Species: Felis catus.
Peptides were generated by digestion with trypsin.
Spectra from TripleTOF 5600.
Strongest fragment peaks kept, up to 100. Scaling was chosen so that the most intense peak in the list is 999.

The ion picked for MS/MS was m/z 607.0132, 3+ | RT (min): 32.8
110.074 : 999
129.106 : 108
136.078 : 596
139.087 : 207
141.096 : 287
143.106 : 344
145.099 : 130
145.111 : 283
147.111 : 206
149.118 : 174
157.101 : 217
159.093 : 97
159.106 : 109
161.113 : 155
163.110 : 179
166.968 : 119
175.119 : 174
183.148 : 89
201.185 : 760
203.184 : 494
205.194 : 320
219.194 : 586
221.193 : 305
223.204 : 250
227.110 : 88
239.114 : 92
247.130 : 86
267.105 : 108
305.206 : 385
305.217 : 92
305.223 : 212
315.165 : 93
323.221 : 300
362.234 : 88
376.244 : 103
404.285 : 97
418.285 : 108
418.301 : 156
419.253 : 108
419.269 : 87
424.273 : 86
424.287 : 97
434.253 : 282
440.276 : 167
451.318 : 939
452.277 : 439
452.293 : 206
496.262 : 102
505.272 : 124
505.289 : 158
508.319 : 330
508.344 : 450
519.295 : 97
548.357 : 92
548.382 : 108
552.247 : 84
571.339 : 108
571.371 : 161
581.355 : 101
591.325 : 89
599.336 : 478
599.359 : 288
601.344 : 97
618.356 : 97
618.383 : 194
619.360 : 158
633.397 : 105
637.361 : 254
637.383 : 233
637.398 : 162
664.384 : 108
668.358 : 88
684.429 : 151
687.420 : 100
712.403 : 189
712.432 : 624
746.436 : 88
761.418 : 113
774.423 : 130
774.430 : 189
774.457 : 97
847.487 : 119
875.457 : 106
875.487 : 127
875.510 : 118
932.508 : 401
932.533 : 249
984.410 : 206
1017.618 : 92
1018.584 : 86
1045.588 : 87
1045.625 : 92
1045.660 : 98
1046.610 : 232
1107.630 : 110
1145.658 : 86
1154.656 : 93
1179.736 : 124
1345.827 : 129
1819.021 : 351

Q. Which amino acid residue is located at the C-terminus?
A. K, lysine.

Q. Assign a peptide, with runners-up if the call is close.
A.
  [iTRAQ8plex]-FFLYGLHEGK[iTRAQ8plex] (secure, 99%)

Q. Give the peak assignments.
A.
  451.318 y1 +K[iTRAQ8plex]
  508.344 y2 +G
  637.383 y3 +E
  774.430 y4 +H
  1107.630 y7 +YGL
  452.277 b1 +[iTRAQ8plex]-F
  599.359 b2 +F
  712.432 b3 +L
  875.487 b4 +Y
  932.508 b5 +G
  1045.588 b6 +L
  619.360 y3-H2O
  424.287 a1
  684.429 a3
  601.344 precursor-NH3^3+
  110.074 imm(H)
  136.078 imm(Y)